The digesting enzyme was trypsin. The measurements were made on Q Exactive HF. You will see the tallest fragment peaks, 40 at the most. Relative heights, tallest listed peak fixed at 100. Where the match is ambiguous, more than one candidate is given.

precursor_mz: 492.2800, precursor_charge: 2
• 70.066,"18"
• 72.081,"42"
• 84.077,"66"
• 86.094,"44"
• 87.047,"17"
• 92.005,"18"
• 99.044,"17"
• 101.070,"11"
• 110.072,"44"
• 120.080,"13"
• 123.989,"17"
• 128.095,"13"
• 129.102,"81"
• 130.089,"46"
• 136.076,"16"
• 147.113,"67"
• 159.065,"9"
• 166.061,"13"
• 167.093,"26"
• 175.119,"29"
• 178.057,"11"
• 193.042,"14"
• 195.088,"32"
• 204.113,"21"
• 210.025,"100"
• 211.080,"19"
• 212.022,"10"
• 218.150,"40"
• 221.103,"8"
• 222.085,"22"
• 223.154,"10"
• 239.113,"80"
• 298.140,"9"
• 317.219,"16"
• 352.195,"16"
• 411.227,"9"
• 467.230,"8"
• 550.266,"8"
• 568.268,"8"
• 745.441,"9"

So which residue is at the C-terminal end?
K, that is, lysine.

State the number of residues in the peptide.
A total of 9 residues.

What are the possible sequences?
THIN(deam)TVVAK (very strong, 98%)

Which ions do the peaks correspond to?
72.08 imm. V, 86.09 imm. L/I, 110.07 imm. H, 129.10 y1-H2O, 147.11 y1, 218.15 y2, 221.10 b2-H2O, 239.11 b2, 317.22 y3, 352.20 b3, 467.23 b4, 550.27 b5-H2O, 568.27 b5, 745.44 y7

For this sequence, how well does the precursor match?
We calculate m/z 492.2796, so the error is +0.7 ppm.